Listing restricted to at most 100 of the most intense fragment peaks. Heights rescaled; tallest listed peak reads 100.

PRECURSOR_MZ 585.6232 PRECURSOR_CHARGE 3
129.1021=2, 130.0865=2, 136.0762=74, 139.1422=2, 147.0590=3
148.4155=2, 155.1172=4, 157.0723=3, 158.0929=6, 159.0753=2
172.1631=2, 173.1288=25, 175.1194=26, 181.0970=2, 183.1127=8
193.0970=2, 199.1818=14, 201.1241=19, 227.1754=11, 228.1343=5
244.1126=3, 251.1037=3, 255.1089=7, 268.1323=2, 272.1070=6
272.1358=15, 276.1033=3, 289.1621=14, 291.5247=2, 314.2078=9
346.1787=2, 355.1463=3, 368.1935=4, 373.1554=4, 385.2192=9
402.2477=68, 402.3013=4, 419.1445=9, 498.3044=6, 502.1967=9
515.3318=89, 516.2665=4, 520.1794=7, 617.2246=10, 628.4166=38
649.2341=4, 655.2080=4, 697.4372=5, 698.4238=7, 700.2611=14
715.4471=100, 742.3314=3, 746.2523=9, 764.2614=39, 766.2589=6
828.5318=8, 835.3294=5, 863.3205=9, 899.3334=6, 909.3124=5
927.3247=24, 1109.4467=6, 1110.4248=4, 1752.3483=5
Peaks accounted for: 136.08 -> immonium Y | 158.09 -> y1-NH3 | 173.13 -> internal LS-CO | 175.12 -> y1 | 181.10 -> b2-CH4SO | 183.11 -> internal LS-H2O | 199.18 -> internal LI-CO | 201.12 -> internal LS | 227.18 -> internal LI | 228.13 -> internal LN | 244.11 -> internal PC[+71.0371]-CO | 272.11 -> internal PC[+71.0371] | 272.14 -> y2-NH3 | 276.10 -> internal C[+71.0371]T | 289.16 -> y2 | 314.21 -> internal LSL | 355.15 -> b3-CH4SO | 373.16 -> internal PC[+71.0371]T | 385.22 -> y3-NH3 | 402.25 -> y3 | 419.14 -> b3 | 498.30 -> y4-NH3 | 502.20 -> internal PC[+71.0371]TE | 515.33 -> y4 | 617.22 -> internal PC[+71.0371]TED | 628.42 -> y5 | 649.23 -> b5 | 697.44 -> y6-H2O | 698.42 -> y6-NH3 | 700.26 -> b6-CH4SO | 715.45 -> y6 | 746.25 -> b6-H2O | 764.26 -> b6 | 828.53 -> y7 | 863.32 -> b7-CH4SO | 899.33 -> a7 | 909.31 -> b7-H2O | 927.32 -> b7
Sequences that fit: {"M[+15.9949]PC[+71.0371]TEDYLSLILNR": "very high, 99%"}
PTMs: oxidation on M1 and propionamide on C3
Molecular formula: C75H123N19O25S2
Matched intensity: 89%
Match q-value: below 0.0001
From protein: Albumin (ALB, P02769)
Protein's organism: Bos taurus
Order taken from the database: M1-C3, T4-E5

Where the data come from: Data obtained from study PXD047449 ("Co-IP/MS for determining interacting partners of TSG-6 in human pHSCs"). Derived from Homo sapiens. Recorded for this sample: material: primary hepatic stellate cells; treatment: vehicle (PBS); time: 1 h; extract: anti-His tag co-immunoprecipitation. Digested with trypsin. Note that the data were acquired on Orbitrap Fusion with HCD fragmentation.